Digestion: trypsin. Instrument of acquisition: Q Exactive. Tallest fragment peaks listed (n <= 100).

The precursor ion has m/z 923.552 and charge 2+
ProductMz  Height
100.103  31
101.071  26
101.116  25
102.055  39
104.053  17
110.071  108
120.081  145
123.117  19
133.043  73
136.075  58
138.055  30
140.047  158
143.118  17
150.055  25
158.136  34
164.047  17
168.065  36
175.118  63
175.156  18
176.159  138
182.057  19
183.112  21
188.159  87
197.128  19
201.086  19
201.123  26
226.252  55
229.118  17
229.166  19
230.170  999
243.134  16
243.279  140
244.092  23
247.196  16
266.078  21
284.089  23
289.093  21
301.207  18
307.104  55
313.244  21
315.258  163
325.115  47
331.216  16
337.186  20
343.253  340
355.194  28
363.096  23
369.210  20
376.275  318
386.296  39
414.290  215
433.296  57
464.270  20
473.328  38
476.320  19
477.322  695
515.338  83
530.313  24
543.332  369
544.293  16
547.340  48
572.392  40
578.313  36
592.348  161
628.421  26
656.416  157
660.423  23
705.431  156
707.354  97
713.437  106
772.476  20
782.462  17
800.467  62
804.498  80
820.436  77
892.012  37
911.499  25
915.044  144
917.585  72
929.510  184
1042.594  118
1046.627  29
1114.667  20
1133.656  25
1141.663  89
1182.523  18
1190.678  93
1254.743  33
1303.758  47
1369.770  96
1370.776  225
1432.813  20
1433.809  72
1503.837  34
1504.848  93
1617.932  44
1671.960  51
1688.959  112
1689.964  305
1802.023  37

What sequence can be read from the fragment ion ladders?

Charge 2+ and m/z 923.552 put the neutral mass of the precursor at 1845.089 Da.

From a start of water plus a proton (19.018), the y ions read from the C-terminal end:
y1 376.275: +357.257 = K(+229.16)
y2 477.322: +101.047 = T
y3 592.348: +115.026 = D
y4 705.431: +113.083 = L/I
y5 804.498: +99.067 = V
y6 917.585: +113.087 = L/I
y7 1046.627: +129.042 = E
y8 1133.656: +87.029 = S
y9 1190.678: +57.022 = G
y10 1303.758: +113.080 = L/I
y11 1432.813: +129.055 = E
y12 1503.837: +71.024 = A
From: last y ion; to: whole peptide (MH+); difference: 342.26 = L/I with the terminal +229.16

From the N-terminus, the b series, with one proton (1.007) as its origin:
b1 343.253: +342.246 = L/I with the terminal +229.16
b2 414.290: +71.037 = A
b3 543.332: +129.042 = E
b4 656.416: +113.084 = L/I
b5 713.437: +57.021 = G
b6 800.467: +87.030 = S
b7 929.510: +129.043 = E
b8 1042.594: +113.084 = L/I
b9 1141.663: +99.069 = V
b10 1254.743: +113.080 = L/I
b11 1369.770: +115.027 = D
Subtracting water and the last b ion from MH+: 458.32 = a mass that would fit K(+229.16) + T

(+229.16)-LAELGSELVLDTK(+229.16) is the matched peptide, and its calculated mass is 1845.086 Da. The mass differences alone cannot distinguish L from I.

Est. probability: 99%
Fragment matches: imm(E) 102.055; int(AE) 201.086; int(LD-CO) 201.123; int(LD) 229.118; intact tag 230.170; int(EL) 243.134; a1 315.258; b1 343.253; y1 376.275; a2 386.296; b2 414.290; y2 477.322; a3 515.338; b3 543.332; y3 592.348; a4 628.421; b4 656.416; y4 705.431; b5 713.437; a6 772.476; b6-H2O 782.462; b6 800.467; y5 804.498; b7-H2O 911.499; y6 917.585; b7 929.510; b8 1042.594; y7 1046.627; y8 1133.656; b9 1141.663; y9 1190.678; b10 1254.743; y10 1303.758; b11 1369.770; y11 1432.813; y12 1503.837